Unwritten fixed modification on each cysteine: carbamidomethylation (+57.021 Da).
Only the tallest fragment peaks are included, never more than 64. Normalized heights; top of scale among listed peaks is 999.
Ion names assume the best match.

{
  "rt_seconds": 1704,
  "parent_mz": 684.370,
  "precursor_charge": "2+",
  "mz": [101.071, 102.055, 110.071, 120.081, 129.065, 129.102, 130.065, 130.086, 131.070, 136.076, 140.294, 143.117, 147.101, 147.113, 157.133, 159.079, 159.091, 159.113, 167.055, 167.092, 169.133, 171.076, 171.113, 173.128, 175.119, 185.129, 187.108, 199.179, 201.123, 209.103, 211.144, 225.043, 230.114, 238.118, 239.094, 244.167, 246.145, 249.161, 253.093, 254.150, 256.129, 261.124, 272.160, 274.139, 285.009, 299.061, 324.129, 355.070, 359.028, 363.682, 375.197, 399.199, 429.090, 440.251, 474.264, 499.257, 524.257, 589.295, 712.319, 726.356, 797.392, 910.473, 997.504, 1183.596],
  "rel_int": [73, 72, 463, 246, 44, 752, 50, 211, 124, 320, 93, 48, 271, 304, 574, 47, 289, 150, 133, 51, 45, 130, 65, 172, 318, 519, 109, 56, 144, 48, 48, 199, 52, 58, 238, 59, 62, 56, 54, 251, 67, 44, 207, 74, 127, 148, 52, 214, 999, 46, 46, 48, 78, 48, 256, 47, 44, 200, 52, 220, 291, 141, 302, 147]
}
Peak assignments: 175.119 [y1 +R], 375.197 [y3 +AE], 474.264 [y4 +V], 589.295 [y5 +D], 726.356 [y6 +H], 363.682 [y6^2+], 797.392 [y7 +A], 399.199 [y7^2+], 910.473 [y8 +L], 997.504 [y9 +S], 499.257 [y9^2+], 1183.596 [y11 +SV], 185.129 [b2 +AL], 272.160 [b3 +S], 254.150 [b3-H2O], 440.251 [b5-H2O], 157.133 [a2], 244.167 [a3], 256.129 [int. SVS-H2O], 274.139 [int. SVS], 324.129 [int. AHD], 102.055 [immonium E], 110.071 [immonium H]
Interpretation: ALSVSLAHDVAER (0.99)
Modified residues: none; Calculated monoisotopic mass: 1366.7205 Da; Backbone bonds with an ion: 10 of 12; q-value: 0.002; Stretches of unproven order: A1-L2, A11-E12

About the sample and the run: Cleaved with trypsin. Acquired on Q Exactive with HCD.